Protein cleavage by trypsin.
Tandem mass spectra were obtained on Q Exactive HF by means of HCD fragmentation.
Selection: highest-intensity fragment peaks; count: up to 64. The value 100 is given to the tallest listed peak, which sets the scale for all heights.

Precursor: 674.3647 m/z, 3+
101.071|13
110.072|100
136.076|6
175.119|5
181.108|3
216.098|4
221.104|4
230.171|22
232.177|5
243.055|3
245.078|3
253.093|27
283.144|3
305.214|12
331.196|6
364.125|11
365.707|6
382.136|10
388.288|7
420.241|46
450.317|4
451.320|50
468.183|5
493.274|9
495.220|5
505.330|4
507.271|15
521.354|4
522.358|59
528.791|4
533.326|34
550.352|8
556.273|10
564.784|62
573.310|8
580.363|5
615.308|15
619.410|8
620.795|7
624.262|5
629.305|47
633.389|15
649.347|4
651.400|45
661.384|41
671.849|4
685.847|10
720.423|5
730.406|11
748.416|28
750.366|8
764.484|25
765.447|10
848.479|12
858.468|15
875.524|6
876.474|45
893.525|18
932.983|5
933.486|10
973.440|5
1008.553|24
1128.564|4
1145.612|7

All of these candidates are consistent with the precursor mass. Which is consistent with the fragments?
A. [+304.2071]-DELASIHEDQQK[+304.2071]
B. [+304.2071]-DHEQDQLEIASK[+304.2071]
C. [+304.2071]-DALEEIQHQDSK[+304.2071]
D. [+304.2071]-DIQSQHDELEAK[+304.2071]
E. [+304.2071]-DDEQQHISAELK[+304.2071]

The answer is D. Compare the matched b and y ions: 2 for A, 2 for B, 2 for C, 19 for D and 4 for E.

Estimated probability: 99%
Matched peaks:
101.07,Q immonium
110.07,H immonium
216.10,internal QS
245.08,internal DE
253.09,internal HD
305.21,intact tag
364.13,internal HDE-H2O
382.14,internal HDE
420.24,b1
451.32,y1
468.18,internal SQHD
495.22,internal HDEL
505.33,a2
507.27,b6++
522.36,y2
533.33,b2
556.27,b7-NH3++
564.78,b7++
573.31,y7++
620.80,b8-NH3++
629.31,b8++
633.39,a3
651.40,y3
661.38,b3
671.85,y9-H2O++
685.85,b9++
720.42,a4
730.41,b4-H2O
748.42,b4
750.37,b10++
764.48,y4
848.48,a5
858.47,b5-H2O
875.52,y5-H2O
876.47,b5
893.53,y5
1008.55,y6
1128.56,b7
1145.61,y7